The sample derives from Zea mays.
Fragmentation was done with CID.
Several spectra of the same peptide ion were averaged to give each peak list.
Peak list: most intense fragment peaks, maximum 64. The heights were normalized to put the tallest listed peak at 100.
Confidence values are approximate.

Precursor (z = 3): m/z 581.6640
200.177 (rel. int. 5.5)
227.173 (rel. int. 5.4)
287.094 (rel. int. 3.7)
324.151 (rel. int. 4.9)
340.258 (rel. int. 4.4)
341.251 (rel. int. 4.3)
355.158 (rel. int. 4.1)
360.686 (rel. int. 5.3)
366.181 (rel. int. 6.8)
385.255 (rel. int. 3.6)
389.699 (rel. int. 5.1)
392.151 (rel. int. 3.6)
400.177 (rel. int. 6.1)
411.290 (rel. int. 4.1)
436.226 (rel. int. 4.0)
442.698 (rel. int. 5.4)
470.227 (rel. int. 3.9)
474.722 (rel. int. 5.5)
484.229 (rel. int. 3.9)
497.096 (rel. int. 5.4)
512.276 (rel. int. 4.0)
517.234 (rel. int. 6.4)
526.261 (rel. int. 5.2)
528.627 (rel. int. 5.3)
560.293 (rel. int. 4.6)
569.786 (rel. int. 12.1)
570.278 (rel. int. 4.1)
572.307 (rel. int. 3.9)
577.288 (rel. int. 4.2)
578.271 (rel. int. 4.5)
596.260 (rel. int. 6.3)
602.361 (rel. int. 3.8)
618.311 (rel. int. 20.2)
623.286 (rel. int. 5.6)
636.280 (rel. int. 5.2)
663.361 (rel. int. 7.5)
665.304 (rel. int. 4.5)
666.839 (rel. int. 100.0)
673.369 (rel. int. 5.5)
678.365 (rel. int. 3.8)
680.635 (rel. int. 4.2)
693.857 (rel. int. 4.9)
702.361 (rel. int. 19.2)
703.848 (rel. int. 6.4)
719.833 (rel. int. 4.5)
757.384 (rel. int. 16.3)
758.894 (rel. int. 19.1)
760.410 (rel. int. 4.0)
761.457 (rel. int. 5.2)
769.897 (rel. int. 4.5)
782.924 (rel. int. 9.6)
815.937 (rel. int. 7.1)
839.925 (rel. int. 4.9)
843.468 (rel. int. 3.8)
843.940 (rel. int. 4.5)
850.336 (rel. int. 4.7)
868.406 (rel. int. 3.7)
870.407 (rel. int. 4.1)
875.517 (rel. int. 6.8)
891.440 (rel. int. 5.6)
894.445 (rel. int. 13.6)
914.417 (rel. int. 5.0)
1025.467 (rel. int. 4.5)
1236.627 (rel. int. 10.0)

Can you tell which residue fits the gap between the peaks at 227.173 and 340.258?
It works out to 113.085, which fits leucine or isoleucine (L/I) (residue mass 113.084).

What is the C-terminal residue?
The residue is arginine (R).

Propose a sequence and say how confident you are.
LLLAPPLMHGEWLPR
Confidence: very high, 99%
Alternatives: none

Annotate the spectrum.
b2 227.173 | b3 340.258 | y3 385.255 | b4 411.290 | int(EWLP) 526.261 | y9 2+ 569.786 | y9 2+ isotope 570.278 | y10 2+ 618.311 | int(PLMHGE) 665.304 | y11 2+ 666.839 | y12-NH3 2+ 693.857 | y12 2+ 702.361 | y6 757.384 | y13 2+ 758.894 | y7 894.445 | y8 1025.467

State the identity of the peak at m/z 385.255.
The m/z 385.255 peak is y3, meaning the last 3 residues (LPR), charge 1+.

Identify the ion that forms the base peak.
m/z 666.839 is labelled y11 2+, which refers to the last 11 residues (PPLMHGEWLPR), charge 2+.

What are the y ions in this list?
y3, y6, y7, y8, y9, y10, y11, y12 and y13.

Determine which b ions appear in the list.
b2, b3 and b4.